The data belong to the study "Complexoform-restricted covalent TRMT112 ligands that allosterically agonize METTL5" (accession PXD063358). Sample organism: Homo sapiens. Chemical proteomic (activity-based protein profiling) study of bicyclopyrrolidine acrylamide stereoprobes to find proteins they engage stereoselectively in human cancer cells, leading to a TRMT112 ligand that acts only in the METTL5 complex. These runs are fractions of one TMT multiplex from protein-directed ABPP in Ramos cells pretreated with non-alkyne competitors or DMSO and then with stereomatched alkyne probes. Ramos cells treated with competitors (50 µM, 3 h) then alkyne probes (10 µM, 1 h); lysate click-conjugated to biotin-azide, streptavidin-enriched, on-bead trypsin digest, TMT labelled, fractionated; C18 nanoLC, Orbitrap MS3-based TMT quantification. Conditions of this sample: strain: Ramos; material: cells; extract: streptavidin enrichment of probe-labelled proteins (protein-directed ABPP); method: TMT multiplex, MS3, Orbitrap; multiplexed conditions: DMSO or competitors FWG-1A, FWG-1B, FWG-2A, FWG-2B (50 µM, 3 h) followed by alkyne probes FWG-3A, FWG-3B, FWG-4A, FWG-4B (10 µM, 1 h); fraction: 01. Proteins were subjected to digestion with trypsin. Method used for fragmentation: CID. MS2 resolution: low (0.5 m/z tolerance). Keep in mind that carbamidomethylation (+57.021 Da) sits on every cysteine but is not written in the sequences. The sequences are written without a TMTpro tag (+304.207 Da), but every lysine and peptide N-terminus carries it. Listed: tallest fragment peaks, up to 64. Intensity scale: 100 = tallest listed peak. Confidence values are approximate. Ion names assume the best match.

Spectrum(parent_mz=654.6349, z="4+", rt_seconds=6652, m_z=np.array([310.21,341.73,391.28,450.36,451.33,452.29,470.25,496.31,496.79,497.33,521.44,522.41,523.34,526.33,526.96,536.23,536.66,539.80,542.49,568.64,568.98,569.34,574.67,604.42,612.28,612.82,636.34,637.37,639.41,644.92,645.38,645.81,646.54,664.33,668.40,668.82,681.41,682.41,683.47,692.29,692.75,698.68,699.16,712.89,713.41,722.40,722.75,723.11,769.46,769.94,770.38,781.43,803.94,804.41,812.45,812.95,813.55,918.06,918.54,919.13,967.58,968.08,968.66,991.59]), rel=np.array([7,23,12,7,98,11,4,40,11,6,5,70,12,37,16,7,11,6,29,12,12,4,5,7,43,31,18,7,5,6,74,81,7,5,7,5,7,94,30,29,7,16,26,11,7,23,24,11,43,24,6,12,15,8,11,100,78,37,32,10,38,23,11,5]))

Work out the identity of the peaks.
451.33 y(1), 522.41 y(2), 682.41 y(3), 341.73 y(3) 2+, 781.43 y(4), 391.28 y(4) 2+, 991.59 y(6), 496.31 y(6) 2+, 539.80 y(7) 2+, 526.33 b(4) 2+, 712.89 b(7) 2+, 769.46 b(8) 2+, 812.95 b(9) 2+, 918.06 b(11) 2+, 967.58 b(12) 2+, 664.33 y(3)-H2O, 803.94 b(9)-H2O 2+, 452.29 y(1) isotope, 523.34 y(2) isotope, 683.47 y(3) isotope

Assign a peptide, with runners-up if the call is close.
* WAGKPFELSPLVCAK (very strong)

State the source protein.
Zinc finger C3HC-type protein 1 (ZC3HC1, Q86WB0), residues 90 to 104.

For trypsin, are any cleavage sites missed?
Missed cleavages: none.

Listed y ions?
y1, y2, y3, y4, y6 and y7.

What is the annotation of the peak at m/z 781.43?
m/z 781.43: y(4), the last 4 residues (VCAK), charge 1+.